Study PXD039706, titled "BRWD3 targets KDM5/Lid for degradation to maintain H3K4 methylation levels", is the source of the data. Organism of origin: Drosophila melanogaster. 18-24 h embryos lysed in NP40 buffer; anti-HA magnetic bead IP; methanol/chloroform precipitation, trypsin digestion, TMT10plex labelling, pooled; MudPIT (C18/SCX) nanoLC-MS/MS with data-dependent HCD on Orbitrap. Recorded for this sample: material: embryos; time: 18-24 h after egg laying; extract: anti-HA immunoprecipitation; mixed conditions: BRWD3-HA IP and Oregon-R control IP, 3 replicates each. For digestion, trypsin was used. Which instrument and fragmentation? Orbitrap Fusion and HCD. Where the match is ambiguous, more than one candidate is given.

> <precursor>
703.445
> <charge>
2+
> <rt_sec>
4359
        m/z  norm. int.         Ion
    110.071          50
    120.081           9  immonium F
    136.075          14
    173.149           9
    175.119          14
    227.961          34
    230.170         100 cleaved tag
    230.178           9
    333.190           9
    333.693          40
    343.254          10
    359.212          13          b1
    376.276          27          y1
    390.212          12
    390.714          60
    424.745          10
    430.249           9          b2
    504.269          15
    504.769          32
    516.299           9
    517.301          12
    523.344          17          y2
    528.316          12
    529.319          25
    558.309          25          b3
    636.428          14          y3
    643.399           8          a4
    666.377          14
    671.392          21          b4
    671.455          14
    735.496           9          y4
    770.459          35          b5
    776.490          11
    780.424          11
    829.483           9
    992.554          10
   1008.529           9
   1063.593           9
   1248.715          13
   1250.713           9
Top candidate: [TMT6plex]-EAQLVIFK[TMT6plex] (prob. 99%)
Modifications: a TMT 6/10/11-plex tag on the N-terminus and a TMT 6/10/11-plex tag on K8
Monoisotopic mass: 1404.8746 Da
Bonds covered: 7 of 7
Observed mass: 1404.875 Da
Order taken from the database: none